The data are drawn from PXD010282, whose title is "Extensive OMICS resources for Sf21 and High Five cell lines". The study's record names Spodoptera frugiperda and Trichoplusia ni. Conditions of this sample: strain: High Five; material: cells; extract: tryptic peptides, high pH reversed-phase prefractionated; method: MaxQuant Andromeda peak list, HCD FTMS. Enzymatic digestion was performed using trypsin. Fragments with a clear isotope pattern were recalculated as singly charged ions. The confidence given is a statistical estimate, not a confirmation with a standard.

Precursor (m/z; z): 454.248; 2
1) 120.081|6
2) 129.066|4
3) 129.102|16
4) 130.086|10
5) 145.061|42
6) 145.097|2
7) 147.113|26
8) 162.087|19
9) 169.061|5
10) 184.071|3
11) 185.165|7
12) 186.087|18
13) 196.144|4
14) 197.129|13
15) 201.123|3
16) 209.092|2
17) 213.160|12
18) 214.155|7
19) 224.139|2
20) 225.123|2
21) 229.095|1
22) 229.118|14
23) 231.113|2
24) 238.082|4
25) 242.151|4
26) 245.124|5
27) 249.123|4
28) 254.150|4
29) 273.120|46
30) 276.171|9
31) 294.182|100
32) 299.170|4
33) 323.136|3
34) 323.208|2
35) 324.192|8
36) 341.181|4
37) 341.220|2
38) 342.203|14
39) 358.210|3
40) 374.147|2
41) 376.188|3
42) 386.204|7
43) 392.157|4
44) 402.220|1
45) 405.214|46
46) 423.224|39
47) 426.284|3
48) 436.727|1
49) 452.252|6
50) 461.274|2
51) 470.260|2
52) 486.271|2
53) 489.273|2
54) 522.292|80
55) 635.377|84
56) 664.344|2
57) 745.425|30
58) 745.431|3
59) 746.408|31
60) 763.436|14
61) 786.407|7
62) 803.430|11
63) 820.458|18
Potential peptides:
1. SGQIVEFK: secure
Mods: none
Molecular formula: C41H66N10O13
Intensity explained: 86%
Organism: Trichoplusia ni
Precursor neutral mass: 906.481 Da
Peaks accounted for: 120.081 imm(F), 129.102 y1-H2O+, 130.086 y1-NH3+, 145.061 b2+, 147.113 y1+, 185.165 internal IV-CO, 186.087 internal GQ, 201.123 internal VE-CO, 213.160 internal IV, 214.155 internal QI-CO, 229.118 internal VE, 242.151 internal QI, 245.124 a3+, 273.120 b3+, 276.171 y2-H2O+, 294.182 y2+, 299.170 internal GQI, 324.192 internal IVE-H2O, 341.220 internal QIV, 342.203 internal IVE, 358.210 a4+, 376.188 internal VEF, 386.204 b4+, 402.220 y7-NH3++, 405.214 y3-H2O+, 423.224 y3+, 470.260 internal QIVE, 489.273 internal IVEF, 522.292 y4+, 635.377 y5+, 745.425 y6-H2O+, 746.408 y6-NH3+, 763.436 y6+, 803.430 y7-NH3+, 820.458 y7+